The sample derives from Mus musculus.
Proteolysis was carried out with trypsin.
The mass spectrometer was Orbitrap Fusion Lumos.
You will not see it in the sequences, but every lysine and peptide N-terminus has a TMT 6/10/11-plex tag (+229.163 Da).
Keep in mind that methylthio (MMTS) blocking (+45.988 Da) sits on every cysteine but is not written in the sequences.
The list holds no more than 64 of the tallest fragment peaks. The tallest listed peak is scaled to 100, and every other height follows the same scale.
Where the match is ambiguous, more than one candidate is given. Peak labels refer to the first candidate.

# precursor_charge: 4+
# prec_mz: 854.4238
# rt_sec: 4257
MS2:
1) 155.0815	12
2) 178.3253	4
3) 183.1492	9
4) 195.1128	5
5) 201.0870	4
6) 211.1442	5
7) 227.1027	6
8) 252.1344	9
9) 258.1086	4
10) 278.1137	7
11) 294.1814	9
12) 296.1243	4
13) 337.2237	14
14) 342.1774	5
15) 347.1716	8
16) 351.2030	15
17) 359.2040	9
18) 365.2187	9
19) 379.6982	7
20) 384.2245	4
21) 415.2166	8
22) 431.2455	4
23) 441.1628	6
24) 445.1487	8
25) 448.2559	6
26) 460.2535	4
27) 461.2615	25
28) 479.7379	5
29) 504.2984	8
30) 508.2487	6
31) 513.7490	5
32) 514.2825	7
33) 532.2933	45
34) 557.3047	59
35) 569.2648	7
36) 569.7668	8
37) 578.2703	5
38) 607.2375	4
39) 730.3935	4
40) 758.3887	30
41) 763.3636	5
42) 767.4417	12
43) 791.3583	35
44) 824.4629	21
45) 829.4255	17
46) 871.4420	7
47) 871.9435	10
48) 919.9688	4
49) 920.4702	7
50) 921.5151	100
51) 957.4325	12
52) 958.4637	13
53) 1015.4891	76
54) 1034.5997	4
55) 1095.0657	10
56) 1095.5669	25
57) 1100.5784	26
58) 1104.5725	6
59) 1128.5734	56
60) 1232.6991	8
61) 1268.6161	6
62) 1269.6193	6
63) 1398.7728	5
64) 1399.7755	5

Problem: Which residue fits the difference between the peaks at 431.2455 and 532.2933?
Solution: Delta = 101.0478; match: threonine (T) (residue mass 101.0477).

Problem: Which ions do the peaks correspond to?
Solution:
359.2040 → y3
460.2535 → y4
557.3047 → y5
767.4417 → y7
384.2245 → y7^2+
824.4629 → y8
921.5151 → y9
461.2615 → y9^2+
1034.5997 → y10
1232.6991 → y12
431.2455 → b3
532.2933 → b4
758.3887 → b6
829.4255 → b7
958.4637 → b8
1015.4891 → b9
1128.5734 → b10
342.1774 → y3-17
1398.7728 → y14-98
871.4420 → y17-98^2+
919.9688 → y18-98^2+
1095.0657 → y22-98^2+
514.2825 → b4-18
504.2984 → a4
730.3935 → a6
1100.5784 → a10
155.0815 → GP internal
183.1492 → LP-28 internal
195.1128 → PP internal
201.0870 → EA internal
211.1442 → LP internal
227.1027 → PE internal
252.1344 → GPP internal
258.1086 → AEG internal
294.1814 → PPV internal
351.2030 → PPVG internal
365.2187 → GLPP internal
441.1628 → PPPC internal
448.2559 → PPVGP internal
871.9435 → y17-98^2+ isotope
920.4702 → y18-98^2+ isotope
1399.7755 → y14-98 isotope

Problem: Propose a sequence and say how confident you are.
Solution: {"GSGTPEAEGLPPVGPPPCPS(ph)PTLPGPLPTPSR": "98%"}